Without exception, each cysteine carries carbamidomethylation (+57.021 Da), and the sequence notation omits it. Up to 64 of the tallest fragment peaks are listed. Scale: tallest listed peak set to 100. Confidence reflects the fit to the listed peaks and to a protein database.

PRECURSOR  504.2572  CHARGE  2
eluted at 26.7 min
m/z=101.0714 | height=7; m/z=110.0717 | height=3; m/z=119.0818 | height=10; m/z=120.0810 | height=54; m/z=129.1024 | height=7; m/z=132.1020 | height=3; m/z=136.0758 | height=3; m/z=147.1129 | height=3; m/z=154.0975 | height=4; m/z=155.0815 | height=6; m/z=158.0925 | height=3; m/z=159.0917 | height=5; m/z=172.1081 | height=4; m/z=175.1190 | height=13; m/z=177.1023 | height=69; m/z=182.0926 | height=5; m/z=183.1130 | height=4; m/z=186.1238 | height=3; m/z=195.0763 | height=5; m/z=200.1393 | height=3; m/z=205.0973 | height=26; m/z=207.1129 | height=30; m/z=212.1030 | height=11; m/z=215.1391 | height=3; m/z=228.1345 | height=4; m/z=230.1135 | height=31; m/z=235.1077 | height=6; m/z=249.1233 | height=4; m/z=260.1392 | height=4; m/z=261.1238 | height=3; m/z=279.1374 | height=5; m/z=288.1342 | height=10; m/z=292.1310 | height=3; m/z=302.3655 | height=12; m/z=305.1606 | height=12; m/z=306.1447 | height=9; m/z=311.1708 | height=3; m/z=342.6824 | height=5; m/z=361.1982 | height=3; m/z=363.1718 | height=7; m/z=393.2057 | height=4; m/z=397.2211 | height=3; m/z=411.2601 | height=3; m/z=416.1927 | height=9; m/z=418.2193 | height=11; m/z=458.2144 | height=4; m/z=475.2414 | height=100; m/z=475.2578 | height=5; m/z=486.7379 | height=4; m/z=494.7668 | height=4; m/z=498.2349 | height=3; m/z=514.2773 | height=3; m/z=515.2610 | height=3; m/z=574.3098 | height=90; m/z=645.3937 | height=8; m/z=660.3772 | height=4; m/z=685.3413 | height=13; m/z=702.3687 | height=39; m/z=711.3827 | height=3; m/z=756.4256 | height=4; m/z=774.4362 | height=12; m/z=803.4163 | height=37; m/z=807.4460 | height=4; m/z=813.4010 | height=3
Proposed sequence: GFTQVGGWR
Confidence: 0.99
Mods: none
Precursor error: +1.4 ppm
Explained intensity: 72%
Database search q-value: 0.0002
From protein: Major outer membrane protein (NCTC12000_03175, A0A378K875)
Position in protein: 63-71
Species: Legionella pneumophila
Precursor neutral mass: 1006.500 Da
Specificity: one end was not made by the enzyme
Ion assignments: imm(Q) (101.0714); imm(F) (120.0810); y1-NH3+ (158.0925); imm(W) (159.0917); y1+ (175.1190); a2+ (177.1023); internal QV-CO (200.1393); b2+ (205.0973); internal TQ-H2O (212.1030); internal QV (228.1345); internal TQ (230.1135); internal FT (249.1233); b3-H2O+ (288.1342); b3+ (306.1447); y2+ (361.1982); y7-H2O++ (393.2057); b4-H2O+ (416.1927); y3+ (418.2193); y4-NH3+ (458.2144); y4+ (475.2414); b5-H2O+ (515.2610); y5+ (574.3098); y6-NH3+ (685.3413); y6+ (702.3687); y7+ (803.4163)

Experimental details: The sample was obtained from Legionella pneumophila. Protein digestion was performed with trypsin. Run on Q Exactive, fragmented with HCD.